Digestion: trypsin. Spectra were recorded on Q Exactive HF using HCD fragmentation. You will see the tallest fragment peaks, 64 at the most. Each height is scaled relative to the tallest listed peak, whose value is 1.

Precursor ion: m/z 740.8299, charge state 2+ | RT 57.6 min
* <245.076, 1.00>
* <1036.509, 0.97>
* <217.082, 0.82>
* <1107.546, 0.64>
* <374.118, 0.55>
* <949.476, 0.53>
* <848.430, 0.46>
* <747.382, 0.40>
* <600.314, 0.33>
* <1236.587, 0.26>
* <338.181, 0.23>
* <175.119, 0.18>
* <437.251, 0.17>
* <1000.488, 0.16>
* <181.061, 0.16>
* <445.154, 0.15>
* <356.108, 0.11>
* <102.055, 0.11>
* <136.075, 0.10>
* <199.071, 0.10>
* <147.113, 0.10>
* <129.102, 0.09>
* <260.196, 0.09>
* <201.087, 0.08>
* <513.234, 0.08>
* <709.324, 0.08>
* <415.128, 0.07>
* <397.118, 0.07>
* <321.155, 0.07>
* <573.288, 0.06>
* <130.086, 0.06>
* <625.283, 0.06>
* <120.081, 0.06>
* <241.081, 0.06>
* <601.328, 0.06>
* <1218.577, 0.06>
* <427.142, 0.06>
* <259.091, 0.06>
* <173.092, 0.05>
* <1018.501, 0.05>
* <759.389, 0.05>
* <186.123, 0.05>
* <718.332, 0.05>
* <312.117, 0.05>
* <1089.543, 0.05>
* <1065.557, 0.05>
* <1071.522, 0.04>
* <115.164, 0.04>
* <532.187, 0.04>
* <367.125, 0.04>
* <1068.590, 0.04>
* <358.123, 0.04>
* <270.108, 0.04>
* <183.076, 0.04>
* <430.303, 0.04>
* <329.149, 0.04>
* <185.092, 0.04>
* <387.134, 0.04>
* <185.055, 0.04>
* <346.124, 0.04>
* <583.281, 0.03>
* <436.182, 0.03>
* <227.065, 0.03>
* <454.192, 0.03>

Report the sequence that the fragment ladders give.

Charge 2+ and m/z 740.8299 put the neutral mass of the precursor at 1479.645 Da.

y series, C-terminal end first, starting from the mass of water plus a proton (19.018):
y1 175.119: +156.101 = R
y2 338.181: +163.062 = Y
y3 437.251: +99.070 = V
y4 600.314: +163.063 = Y
y5 747.382: +147.068 = F
y6 848.430: +101.048 = T
y7 949.476: +101.046 = T
y8 1036.509: +87.033 = S
y9 1107.546: +71.037 = A
y10 1236.587: +129.041 = E
The gap from the last y ion to the whole peptide (MH+) is 244.07, which corresponds to tentatively D + E, order unknown

Starting from a proton (1.007), the b series reads from the N-terminus:
b2 245.076: +244.069 = tentatively D + E, or M(+15.99) + P, order unknown
b3 374.118: +129.042 = E
b4 445.154: +71.036 = A
b5 532.187: +87.033 = S

From these steps alone: <244.069>EASTTFYVYR.

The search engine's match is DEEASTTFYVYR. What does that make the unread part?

244.069 = DE (calculated 244.070)
Total: 1479.652 Da calculated, 1479.645 Da from the precursor.

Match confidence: 0.99
Peak identities: 245.076 (b2); 1036.509 (y8); 217.082 (a2); 1107.546 (y9); 374.118 (b3); 949.476 (y7); 848.430 (y6); 747.382 (y5); 600.314 (y4); 1236.587 (y10); 338.181 (y2); 175.119 (y1); 437.251 (y3); 445.154 (b4); 356.108 (b3-H2O); 102.055 (imm. E); 136.075 (imm. Y); 201.087 (int EA); 513.234 (int TTFY); 321.155 (y2-NH3); 120.081 (imm. F); 241.081 (int EE-H2O); 1218.577 (y10-H2O); 427.142 (b4-H2O); 259.091 (int EE); 173.092 (int EA-CO); 1018.501 (y8-H2O); 1089.543 (y9-H2O); 532.187 (b5); 183.076 (int EA-H2O); 346.124 (a3); 583.281 (y4-NH3); 227.065 (b2-H2O)